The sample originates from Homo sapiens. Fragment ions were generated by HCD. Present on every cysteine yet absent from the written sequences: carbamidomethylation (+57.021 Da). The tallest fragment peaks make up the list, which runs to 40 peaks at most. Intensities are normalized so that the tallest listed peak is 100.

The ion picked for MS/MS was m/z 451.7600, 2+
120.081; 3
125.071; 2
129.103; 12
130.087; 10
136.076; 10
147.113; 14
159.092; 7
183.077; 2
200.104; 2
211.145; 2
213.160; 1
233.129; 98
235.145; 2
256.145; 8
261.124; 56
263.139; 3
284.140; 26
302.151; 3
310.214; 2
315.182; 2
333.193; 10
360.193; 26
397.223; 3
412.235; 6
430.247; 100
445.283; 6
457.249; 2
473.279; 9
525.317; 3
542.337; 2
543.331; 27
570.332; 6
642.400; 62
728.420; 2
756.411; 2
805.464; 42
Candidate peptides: {"PYVLPWK": 0.99}
Formula: C47H67N9O9 | Mass error: -0.8 ppm | Protein's organism: Homo sapiens | Measured neutral mass: 901.505 Da | Residues the ladder does not order: none
Peaks accounted for: 147.113 y1; 333.193 y2; 430.247 y3; 543.331 y4; 642.400 y5; 805.464 y6; 261.124 b2; 360.193 b3; 473.279 b4; 570.332 b5; 756.411 b6; 129.103 y1-H2O; 130.087 y1-NH3; 315.182 y2-H2O; 412.235 y3-H2O; 525.317 y4-H2O; 233.129 a2; 445.283 a4; 542.337 a5; 728.420 a6; 211.145 int LP; 213.160 int VL; 235.145 int YV-CO; 256.145 int PW-CO; 263.139 int YV; 284.140 int PW; 310.214 int VLP; 397.223 int LPW; 136.076 immonium Y; 159.092 immonium W